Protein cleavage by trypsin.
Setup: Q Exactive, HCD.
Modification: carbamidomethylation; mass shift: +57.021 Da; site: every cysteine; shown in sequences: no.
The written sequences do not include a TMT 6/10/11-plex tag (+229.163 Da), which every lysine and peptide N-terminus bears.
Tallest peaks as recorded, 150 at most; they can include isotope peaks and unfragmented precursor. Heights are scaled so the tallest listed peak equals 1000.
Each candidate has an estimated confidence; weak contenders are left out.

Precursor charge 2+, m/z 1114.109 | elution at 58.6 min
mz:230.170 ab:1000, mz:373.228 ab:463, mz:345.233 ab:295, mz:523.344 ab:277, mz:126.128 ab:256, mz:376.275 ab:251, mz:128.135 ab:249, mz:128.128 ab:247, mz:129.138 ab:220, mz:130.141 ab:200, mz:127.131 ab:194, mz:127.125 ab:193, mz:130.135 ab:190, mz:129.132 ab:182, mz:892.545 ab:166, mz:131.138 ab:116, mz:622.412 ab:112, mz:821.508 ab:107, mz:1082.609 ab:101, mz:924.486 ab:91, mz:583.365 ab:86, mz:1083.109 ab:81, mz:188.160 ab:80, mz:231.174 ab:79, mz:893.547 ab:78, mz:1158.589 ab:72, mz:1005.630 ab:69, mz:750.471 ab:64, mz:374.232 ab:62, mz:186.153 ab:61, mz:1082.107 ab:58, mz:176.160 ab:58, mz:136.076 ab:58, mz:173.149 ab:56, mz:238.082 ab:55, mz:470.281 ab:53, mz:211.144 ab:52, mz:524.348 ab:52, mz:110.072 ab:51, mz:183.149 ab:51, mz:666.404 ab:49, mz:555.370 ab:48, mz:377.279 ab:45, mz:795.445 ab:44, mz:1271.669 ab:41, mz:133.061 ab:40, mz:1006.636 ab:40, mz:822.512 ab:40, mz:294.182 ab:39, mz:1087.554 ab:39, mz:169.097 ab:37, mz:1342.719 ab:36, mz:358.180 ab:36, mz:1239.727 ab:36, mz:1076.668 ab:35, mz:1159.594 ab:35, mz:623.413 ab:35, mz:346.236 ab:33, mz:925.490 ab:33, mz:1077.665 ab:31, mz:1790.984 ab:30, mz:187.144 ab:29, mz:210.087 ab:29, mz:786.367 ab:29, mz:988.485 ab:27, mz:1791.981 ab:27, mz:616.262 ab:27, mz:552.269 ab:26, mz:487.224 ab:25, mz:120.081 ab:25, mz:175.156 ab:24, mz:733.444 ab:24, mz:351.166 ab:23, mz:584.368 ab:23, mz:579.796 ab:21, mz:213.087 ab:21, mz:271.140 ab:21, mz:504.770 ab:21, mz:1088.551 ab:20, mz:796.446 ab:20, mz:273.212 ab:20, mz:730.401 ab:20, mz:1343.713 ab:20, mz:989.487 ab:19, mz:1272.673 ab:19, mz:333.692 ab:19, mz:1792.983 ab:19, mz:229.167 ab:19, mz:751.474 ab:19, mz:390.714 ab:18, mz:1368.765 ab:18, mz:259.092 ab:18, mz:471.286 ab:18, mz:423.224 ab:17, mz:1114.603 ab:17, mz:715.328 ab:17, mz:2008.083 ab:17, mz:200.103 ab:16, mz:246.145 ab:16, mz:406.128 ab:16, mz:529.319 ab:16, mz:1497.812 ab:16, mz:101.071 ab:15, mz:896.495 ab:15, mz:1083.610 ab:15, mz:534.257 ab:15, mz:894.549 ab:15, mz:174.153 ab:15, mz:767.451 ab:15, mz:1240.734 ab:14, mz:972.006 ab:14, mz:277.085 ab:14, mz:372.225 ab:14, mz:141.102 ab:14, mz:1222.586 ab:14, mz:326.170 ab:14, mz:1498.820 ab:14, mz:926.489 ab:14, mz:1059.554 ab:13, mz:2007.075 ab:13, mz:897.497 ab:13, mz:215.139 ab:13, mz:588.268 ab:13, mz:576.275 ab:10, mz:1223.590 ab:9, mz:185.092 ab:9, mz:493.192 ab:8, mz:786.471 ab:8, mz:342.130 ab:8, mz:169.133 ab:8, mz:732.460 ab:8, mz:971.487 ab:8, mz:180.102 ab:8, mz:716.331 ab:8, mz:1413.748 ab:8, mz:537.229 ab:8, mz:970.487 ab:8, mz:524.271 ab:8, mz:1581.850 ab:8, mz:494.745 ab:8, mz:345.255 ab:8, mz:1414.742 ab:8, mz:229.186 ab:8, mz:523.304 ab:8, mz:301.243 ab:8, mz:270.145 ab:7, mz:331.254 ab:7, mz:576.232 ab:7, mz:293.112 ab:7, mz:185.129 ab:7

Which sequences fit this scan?
1) E[Methyl]PLM[Oxidation]EEYAIAAQVFK (90%)

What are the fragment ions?
immonium Q (101.071) | immonium F (120.081) | reporter ion (126.128) | reporter ion (127.125) | reporter ion (127.131) | reporter ion (128.128) | reporter ion (128.135) | reporter ion (129.132) | reporter ion (129.138) | reporter ion (130.135) | reporter ion (130.141) | reporter ion (131.138) | immonium Y (136.076) | int. PL-CO (183.149) | int. AI (185.129) | int. AQ (200.103) | int. PL (211.144) | cleaved tag (230.170) | cleaved tag iso1 (231.174) | int. EE (259.092) | int. AAQ (271.140) | int. M[Oxidation]E (277.085) | int. EY (293.112) | a1 (345.233) | a1 iso1 (346.236) | int. PLM[Oxidation] (358.180) | b1 (373.228) | b1 iso1 (374.232) | y1 (376.275) | y1 iso1 (377.279) | int. M[Oxidation]EE (406.128) | b2 (470.281) | b2 iso1 (471.286) | int. PLM[Oxidation]E (487.224) | int. EEYA (493.192) | y2 (523.344) | y2 iso1 (524.348) | a3 (555.370) | b3 (583.365) | b3 iso1 (584.368) | int. PLM[Oxidation]EE (616.262) | y3 (622.412) | y3 iso1 (623.413) | b4-CH4SO (666.404) | b4 (730.401) | y4-H2O (732.460) | y4-NH3 (733.444) | y4 (750.471) | y4 iso1 (751.474) | b5-CH4SO (795.445) | b5-CH4SO iso1 (796.446) | y5 (821.508) | y5 iso1 (822.512) | y6 (892.545) | y6 iso1 (893.547) | y6 iso2 (894.549) | b6-CH4SO (924.486) | b6-CH4SO iso1 (925.490) | b6-CH4SO iso2 (926.489) | b6 (988.485) | b6 iso1 (989.487) | y7 (1005.630) | y7 iso1 (1006.636) | y8 (1076.668) | y8 iso1 (1077.665) | prec-CH4SO^2+ (1082.107) | prec-CH4SO^2+ iso1 (1082.609) | prec-CH4SO^2+ iso2 (1083.109) | prec-CH4SO^2+ iso3 (1083.610) | b7-CH4SO (1087.554) | b7-CH4SO iso1 (1088.551) | b8-CH4SO (1158.589) | b8-CH4SO iso1 (1159.594) | b8 (1222.586) | b8 iso1 (1223.590) | y9 (1239.727) | y9 iso1 (1240.734) | b9-CH4SO (1271.669) | b9-CH4SO iso1 (1272.673) | y10 (1368.765) | b11-CH4SO (1413.748) | b11-CH4SO iso1 (1414.742) | y11 (1497.812) | y11 iso1 (1498.820) | y14-CH4SO (1790.984) | y14-CH4SO iso1 (1791.981) | y14-CH4SO iso2 (1792.983)

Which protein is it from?
AMP deaminase 1 (Ampd1, Q3V1D3), residues 657 to 671.